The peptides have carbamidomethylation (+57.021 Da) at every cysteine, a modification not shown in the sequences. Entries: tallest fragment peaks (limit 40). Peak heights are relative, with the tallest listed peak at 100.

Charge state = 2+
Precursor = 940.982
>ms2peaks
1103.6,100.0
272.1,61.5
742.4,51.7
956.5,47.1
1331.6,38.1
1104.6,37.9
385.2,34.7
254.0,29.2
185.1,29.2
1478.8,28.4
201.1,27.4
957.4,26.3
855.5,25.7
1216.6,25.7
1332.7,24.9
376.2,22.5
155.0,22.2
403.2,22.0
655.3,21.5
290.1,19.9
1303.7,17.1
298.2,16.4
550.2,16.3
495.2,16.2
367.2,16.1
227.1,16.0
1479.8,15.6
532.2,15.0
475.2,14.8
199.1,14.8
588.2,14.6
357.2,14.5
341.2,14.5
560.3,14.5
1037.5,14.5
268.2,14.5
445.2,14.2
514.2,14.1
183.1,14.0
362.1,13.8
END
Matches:
* DSSLFDIFTLSCNLLK(+8.01)	0.99
Intensity explained: 70% | Protein match: Exportin-7 (XPO7, Q9UIA9) | Protein's organism: Homo sapiens | Precursor neutral mass: 1879.949 Da | Stretches of unproven order: D1-S3, N13-L14
Fragment matches:
155.0: y1
185.1: b2-H2O
268.2: y2
272.1: b3-H2O
290.1: b3
385.2: b4-H2O
403.2: b4
495.2: y4
532.2: b5-H2O
550.2: b5
655.3: y5
742.4: y6
855.5: y7
956.5: y8
957.4: y8 iso1
1103.6: y9
1104.6: y9 iso1
1216.6: y10
1331.6: y11
1332.7: y11 iso1
1478.8: y12
1479.8: y12 iso1

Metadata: The sample derives from Homo sapiens. Recorded on Orbitrap Fusion. Fragment masses are of low resolution, good to about 0.5 m/z.